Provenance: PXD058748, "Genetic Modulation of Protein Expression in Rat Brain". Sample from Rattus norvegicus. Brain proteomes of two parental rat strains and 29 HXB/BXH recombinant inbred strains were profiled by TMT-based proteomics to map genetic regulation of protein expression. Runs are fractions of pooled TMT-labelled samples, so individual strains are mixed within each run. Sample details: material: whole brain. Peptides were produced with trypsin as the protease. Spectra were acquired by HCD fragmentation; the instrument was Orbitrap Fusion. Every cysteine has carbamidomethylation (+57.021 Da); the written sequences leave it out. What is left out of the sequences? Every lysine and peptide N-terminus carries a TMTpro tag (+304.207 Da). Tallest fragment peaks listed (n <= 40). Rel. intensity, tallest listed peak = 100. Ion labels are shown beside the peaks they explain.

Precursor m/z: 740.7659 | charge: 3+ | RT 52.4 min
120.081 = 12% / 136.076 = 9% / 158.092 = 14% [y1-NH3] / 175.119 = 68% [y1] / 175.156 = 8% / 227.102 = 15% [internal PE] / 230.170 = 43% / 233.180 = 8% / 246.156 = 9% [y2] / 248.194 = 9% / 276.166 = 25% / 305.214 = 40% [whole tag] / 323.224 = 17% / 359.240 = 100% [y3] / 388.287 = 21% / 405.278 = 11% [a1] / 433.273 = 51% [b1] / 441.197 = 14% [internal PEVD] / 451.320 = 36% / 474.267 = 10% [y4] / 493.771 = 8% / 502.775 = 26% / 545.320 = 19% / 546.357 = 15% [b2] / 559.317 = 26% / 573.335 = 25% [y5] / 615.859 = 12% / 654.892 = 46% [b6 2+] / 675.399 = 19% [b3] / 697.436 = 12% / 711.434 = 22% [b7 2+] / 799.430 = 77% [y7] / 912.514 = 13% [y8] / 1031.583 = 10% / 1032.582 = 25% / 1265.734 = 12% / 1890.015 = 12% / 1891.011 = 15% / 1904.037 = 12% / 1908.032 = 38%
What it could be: {"QLESNKIPEVDLAR": "near certain, 99%"}
Elemental formula: C85[13C]14H168N22[15N]4O30; Monoisotopic mass: 2219.2771 Da; Error: -0.5 ppm; Cleavages seen: 10 of 13; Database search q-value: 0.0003; From protein: Prosaposin (Psap, P10960); Neutral mass: 2219.276 Da; Residues whose order the peaks leave open: S4-K6, P8-E9